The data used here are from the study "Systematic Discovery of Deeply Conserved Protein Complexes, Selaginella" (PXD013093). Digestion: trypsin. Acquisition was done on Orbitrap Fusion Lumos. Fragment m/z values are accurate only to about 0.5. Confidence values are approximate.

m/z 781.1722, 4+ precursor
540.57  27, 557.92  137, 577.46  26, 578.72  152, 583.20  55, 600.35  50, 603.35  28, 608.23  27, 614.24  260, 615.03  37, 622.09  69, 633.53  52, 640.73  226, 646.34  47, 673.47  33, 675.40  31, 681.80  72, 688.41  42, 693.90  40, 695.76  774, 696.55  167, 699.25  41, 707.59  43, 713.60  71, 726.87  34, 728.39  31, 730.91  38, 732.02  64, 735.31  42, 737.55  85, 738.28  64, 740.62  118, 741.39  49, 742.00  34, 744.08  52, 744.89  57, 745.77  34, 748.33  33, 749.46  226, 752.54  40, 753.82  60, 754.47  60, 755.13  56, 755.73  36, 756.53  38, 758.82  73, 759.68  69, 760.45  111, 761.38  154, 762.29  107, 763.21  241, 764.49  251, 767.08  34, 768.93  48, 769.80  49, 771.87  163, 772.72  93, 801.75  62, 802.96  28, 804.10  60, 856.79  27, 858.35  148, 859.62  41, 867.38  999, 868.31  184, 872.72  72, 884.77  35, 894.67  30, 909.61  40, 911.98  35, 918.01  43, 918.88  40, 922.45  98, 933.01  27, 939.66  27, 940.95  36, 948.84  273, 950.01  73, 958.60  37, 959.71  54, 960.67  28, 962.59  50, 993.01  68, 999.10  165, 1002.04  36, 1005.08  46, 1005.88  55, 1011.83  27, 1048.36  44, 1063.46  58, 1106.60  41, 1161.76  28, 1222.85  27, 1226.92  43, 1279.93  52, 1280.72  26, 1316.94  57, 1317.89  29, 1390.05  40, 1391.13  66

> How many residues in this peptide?
The peptide has 28 residues.

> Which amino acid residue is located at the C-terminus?
Lysine, K.

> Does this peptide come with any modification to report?
Negative.

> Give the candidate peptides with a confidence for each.
  KPSRPSSPYILYPDLKPPSSPTPSRPEK - 99%

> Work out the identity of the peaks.
578.72 [y16^3], 614.24 [b11^2], 640.73 [y12^2], 695.76 [b12^2], 740.62 [b7], 761.38 [y14^2], 858.35 [b15^2 or y16-H2O^2], 867.38 [y16^2], 922.45 [b16^2], 948.84 [y17^2]

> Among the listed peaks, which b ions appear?
b7, b11, b12 and b16.

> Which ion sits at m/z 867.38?
For m/z 867.38, the assignment is y16^2: the last 16 residues (PDLKPPSSPTPSRPEK), charge 2+.